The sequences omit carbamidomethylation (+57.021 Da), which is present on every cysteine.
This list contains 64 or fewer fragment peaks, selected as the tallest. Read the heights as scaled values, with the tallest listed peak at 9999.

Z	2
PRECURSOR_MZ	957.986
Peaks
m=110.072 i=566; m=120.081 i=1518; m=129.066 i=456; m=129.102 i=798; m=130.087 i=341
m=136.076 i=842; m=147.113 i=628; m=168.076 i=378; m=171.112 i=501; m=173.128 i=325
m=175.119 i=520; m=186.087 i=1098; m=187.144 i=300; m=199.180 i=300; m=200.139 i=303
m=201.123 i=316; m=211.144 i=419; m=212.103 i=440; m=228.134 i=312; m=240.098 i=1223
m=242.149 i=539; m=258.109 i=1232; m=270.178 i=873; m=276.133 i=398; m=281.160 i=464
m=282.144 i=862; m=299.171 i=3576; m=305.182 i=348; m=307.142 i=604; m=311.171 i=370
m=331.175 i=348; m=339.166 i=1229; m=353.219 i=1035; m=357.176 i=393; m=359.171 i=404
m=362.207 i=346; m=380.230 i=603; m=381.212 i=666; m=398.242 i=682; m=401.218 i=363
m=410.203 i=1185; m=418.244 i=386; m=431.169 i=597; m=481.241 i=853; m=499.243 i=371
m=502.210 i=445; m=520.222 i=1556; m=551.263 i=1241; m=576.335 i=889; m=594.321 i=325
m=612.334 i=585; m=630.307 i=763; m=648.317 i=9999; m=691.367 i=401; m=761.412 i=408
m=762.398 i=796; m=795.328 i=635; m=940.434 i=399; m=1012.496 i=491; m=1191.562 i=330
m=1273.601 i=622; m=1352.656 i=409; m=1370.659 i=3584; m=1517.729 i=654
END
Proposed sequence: QGLVFPGGFSYADTLGSAK (confidence 0.99)
Modified residues: none
Chemical formula: C88H131N21O27
Calculated mass: 1913.9523 Da
Share of listed intensity explained: 42%
Bonds covered: 12 of 18
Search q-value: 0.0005
Residues the ladder does not order: Q1-G2, G7-F9, S10-Y11, T14-L15, S17-A18
Identified fragments:
  147.113 y1
  305.182 y3
  362.207 y4
  576.335 y6
  691.367 y7
  762.398 y8
  1012.496 y10
  1273.601 y13
  1370.659 y14
  1517.729 y15
  186.087 b2
  299.171 b3
  398.242 b4
  129.102 y1-H2O
  130.087 y1-NH3
  200.139 y2-H2O
  201.123 y2-NH3
  1352.656 y14-H2O
  168.076 b2-H2O
  281.160 b3-H2O
  282.144 b3-NH3
  380.230 b4-H2O
  381.212 b4-NH3
  212.103 int PGG
  359.171 int FPGG
  401.218 int VFPG
  120.081 immonium F
  136.076 immonium Y

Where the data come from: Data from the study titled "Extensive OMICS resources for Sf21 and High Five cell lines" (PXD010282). Organisms in this study: Spodoptera frugiperda and Trichoplusia ni. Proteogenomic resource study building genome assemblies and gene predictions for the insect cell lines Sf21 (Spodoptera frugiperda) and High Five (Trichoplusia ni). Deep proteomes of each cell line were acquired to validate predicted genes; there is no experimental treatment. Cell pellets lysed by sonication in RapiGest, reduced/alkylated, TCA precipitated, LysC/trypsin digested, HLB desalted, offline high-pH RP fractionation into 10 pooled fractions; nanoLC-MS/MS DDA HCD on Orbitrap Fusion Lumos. Sample conditions: strain: Sf21; material: cells; extract: tryptic peptides, high pH reversed-phase prefractionated; method: MaxQuant Andromeda peak list, HCD FTMS. Digestion was done with trypsin. Where isotope peaks gave a fragment's charge, it was converted to its singly charged m/z.